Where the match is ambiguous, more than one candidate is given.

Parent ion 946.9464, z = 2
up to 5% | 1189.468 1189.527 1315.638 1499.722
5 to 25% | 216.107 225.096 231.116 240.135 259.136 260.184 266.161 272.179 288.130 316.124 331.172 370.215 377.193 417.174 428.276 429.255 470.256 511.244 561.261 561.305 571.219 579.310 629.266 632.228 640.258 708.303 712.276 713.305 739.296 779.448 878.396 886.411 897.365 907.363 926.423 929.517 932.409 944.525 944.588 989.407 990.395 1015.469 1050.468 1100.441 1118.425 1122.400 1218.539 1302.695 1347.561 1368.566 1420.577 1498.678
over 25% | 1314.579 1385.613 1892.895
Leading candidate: HKELAPSDENWFYTR (secure)
Chemical formula: C86H121N23O26; Calculated monoisotopic mass: 1891.8853 Da; Error: -3.7 ppm; Explained intensity: 38%; Cleavages seen: 7 of 14; Neutral mass: 1891.878 Da; Order taken from the database: H1-K2, P6-D8, W11-R15
Assigned peaks:
  1314.579 y10
  1892.895 p
  1385.613 y11
  1498.678 y12
  377.193 b3-18
  886.411 y6
  266.161 b2
  561.305 b5-18
  1368.566 y11-17
  259.136 y2-17
  561.261 b10^2+
  1015.469 y7

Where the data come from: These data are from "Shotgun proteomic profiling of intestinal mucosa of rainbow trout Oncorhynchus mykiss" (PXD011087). Sample from Oncorhynchus mykiss. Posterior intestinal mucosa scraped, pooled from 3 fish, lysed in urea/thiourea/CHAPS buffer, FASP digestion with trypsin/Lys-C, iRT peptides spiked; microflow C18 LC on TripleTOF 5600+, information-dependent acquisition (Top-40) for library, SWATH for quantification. Experimental condition: material: posterior intestinal mucosa; treatment: Yersinia ruckeri biotype 1 (CSF007-82) bath exposure; time: 3 days post exposure; extract: FASP tryptic digest. Proteolytic enzyme: trypsin. Spectra from TripleTOF 5600.